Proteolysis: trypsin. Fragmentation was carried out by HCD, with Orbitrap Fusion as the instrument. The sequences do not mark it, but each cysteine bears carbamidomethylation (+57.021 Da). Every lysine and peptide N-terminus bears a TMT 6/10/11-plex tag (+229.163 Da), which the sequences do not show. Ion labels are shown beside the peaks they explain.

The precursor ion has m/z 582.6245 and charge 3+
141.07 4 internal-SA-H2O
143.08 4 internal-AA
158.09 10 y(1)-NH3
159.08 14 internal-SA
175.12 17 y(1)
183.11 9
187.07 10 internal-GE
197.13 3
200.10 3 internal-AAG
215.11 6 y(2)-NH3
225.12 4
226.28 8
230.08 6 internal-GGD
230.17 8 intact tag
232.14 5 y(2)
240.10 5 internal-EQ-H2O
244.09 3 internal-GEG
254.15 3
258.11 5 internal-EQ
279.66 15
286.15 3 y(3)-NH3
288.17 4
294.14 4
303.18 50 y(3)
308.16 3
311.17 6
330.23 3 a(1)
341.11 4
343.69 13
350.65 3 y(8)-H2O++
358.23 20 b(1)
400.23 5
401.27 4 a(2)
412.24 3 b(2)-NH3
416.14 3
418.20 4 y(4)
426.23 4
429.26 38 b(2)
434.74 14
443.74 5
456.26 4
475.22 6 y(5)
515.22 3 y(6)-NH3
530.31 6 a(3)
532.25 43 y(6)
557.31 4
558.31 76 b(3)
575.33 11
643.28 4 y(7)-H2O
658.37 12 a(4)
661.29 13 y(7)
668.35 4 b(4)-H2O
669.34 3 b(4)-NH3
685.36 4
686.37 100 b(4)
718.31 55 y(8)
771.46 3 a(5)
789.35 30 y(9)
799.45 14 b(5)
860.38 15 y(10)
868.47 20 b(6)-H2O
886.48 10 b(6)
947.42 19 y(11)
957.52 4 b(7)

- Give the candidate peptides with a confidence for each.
  QAEQLSAAGEGGDAGR [confident]

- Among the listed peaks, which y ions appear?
  y1, y2, y3, y4, y5, y6, y7, y8, y9, y10 and y11.

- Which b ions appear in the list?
  b1, b2, b3, b4, b5, b6 and b7.

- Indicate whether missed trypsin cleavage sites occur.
  None were missed.